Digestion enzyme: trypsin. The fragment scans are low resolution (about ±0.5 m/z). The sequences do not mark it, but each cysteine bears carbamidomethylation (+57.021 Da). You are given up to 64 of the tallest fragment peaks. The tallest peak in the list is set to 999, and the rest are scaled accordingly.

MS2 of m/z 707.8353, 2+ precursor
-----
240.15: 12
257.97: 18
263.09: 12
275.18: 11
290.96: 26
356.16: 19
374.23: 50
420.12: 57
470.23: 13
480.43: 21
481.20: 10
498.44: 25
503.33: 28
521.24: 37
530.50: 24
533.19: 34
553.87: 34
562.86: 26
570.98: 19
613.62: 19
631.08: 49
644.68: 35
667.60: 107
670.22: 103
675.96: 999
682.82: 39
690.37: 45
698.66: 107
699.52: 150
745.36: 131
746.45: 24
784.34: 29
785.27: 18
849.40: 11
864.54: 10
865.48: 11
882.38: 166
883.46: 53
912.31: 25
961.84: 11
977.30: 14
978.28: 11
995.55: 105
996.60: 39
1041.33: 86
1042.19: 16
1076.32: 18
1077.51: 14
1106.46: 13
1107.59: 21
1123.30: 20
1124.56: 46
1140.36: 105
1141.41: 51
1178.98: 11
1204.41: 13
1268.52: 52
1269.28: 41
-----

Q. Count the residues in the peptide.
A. It contains 11 residues.

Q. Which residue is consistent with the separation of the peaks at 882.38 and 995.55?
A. The difference is 113.17, which corresponds to leucine or isoleucine (L/I), residue mass 113.08.

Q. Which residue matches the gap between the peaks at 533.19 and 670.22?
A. The gap equals 137.03 and corresponds to histidine (H), which has a residue mass of 137.06.

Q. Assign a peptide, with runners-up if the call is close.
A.
1. M(ox)E(me)ELHNQEVQK	90%

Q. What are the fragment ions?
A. 263.09: a2, 275.18: y2, 290.96: b2, 374.23: y3, 420.12: b3, 498.44: y8++, 503.33: y4, 521.24: b8++, 533.19: b4, 553.87: y9-H2O++, 562.86: y9++, 670.22: b5, 698.66: precursor-H2O++, 699.52: precursor-NH3++, 745.36: y6, 746.45: y6 M+1, 784.34: b6, 785.27: b6 M+1, 882.38: y7, 883.46: y7 M+1, 912.31: b7, 995.55: y8, 996.60: y8 M+1, 1041.33: b8, 1042.19: b8 M+1, 1107.59: y9-NH3, 1124.56: y9, 1140.36: b9, 1141.41: b9 M+1, 1268.52: b10

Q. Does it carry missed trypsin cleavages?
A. None.

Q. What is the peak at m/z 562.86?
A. The ion observed at m/z 562.86 is y9++. It represents the last 9 residues (ELHNQEVQK), charge 2+.

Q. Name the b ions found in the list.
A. b2, b3, b4, b5, b6, b7, b8, b9 and b10.

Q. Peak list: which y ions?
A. y2, y3, y4, y6, y7, y8 and y9.